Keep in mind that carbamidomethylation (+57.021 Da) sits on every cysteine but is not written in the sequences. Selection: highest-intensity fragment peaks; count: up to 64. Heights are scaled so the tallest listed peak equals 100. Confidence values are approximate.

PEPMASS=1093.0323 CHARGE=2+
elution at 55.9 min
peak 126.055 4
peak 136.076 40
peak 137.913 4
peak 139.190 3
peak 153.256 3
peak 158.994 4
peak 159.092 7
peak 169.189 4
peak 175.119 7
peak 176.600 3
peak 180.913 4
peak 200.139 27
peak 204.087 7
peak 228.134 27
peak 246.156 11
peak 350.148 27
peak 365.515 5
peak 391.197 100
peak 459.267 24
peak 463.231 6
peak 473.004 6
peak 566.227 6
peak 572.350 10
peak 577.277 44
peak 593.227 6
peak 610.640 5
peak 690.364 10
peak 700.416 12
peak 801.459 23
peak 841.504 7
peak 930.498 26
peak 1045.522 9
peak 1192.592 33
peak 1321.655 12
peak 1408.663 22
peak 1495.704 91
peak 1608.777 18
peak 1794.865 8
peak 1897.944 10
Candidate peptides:
1. NLYWISSEFDETQINVAR	0.99
Theoretical neutral mass: 2184.0487 Da; Precursor error: +0.6 ppm; Share of listed intensity explained: 87%; Organism: Homo sapiens; Precursor neutral mass: 2184.050 Da
Fragment matches:
y1 175.119
y2 246.156
y4 459.267
y5 572.350
y6 700.416
y7 801.459
y8 930.498
y9 1045.522
y10 1192.592
y12 1408.663
y13 1495.704
y14 1608.777
y15 1794.865
b2 228.134
b3 391.197
b4 577.277
b5 690.364
a2 200.139
internal YW 350.148
internal LYW 463.231
immonium Y 136.076
immonium W 159.092

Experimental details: Sample organism: Homo sapiens. Enzymatic digestion was performed using trypsin. Fragmentation was done with HCD.